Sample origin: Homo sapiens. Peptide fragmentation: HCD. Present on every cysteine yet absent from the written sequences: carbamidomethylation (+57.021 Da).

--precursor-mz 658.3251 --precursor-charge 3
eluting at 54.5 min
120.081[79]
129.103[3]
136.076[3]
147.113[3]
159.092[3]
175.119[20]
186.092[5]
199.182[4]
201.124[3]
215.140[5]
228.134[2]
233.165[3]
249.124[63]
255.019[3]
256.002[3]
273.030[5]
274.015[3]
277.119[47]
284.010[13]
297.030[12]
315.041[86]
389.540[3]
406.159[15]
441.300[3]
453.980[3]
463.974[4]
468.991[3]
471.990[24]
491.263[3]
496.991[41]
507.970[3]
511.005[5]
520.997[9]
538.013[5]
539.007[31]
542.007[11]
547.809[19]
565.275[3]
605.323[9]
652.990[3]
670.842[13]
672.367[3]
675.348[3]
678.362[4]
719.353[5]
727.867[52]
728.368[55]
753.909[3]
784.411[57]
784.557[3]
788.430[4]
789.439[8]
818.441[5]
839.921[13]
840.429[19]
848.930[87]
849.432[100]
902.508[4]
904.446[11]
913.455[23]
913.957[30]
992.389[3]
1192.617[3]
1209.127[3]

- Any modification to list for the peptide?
  Yes. Modification entry: oxidation on M13.

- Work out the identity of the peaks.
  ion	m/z
y14++ 13C	849.432
y14++	848.930
immonium F	120.081
a2	249.124
y13++	784.411
y12++ 13C	728.368
y12++	727.867
b2	277.119
y15++ 13C	913.957
y15++	913.455
y9++	547.809
y14-NH3++	840.429
b3	406.159
y14-H2O++	839.921
y11++	670.842
y15-H2O++	904.446
y10++	605.323
y12-NH3++	719.353
y2	215.140
y6	678.362
y10-NH3	1192.617
y8++	491.263
int(LN)	228.134

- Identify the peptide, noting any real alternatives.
  FEELNMDLFRSTM[+15.9949]KPV [99%]

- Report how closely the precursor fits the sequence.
  That is an error of +5.1 ppm, since the calculated m/z is 658.3218.

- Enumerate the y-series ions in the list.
  y2, y6, y8, y9, y10, y11, y12, y13, y14 and y15.